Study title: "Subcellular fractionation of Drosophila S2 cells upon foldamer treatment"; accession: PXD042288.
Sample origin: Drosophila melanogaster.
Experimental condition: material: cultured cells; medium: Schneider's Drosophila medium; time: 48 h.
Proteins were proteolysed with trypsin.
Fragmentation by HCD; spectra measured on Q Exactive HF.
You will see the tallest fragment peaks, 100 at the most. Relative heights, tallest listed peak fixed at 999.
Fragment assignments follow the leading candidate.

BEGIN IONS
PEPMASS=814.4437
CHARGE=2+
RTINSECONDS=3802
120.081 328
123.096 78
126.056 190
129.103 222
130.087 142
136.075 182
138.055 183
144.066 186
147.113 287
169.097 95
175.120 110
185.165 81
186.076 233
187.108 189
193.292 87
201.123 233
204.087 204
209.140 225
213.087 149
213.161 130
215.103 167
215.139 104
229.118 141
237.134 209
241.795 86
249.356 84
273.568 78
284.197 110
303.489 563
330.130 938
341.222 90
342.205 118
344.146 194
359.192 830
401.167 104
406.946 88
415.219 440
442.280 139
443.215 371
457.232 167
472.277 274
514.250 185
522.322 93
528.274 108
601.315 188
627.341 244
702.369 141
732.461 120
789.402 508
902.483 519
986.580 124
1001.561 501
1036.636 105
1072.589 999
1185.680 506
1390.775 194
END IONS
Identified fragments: 147.113 y1, 359.192 y3, 472.277 y4, 601.315 y5, 702.369 y6, 789.402 y7, 902.483 y8, 1001.561 y9, 1072.589 y10, 1185.680 y11, 215.103 b2, 330.130 b3, 443.215 b4, 627.341 b6, 129.103 y1-H2O, 130.087 y1-NH3, 187.108 a2, 415.219 a4, 185.165 int VI-CO, 201.123 int IS, 213.087 int PD, 213.161 int VI, 229.118 int DI, 284.197 int IAV, 342.205 int DII, 344.146 int DDI, 457.232 int DDII
Possible peptides:
1. VDDIIAVISTELPDK (high)
Modifications: none
Elemental formula: C72H122N16O26
Calculated monoisotopic mass: 1626.8716 Da
Mass error: +0.8 ppm
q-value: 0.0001
Taxon: Drosophila melanogaster
Observed mass: 1626.873 Da
Residues the ladder does not order: V1-D2, P13-D14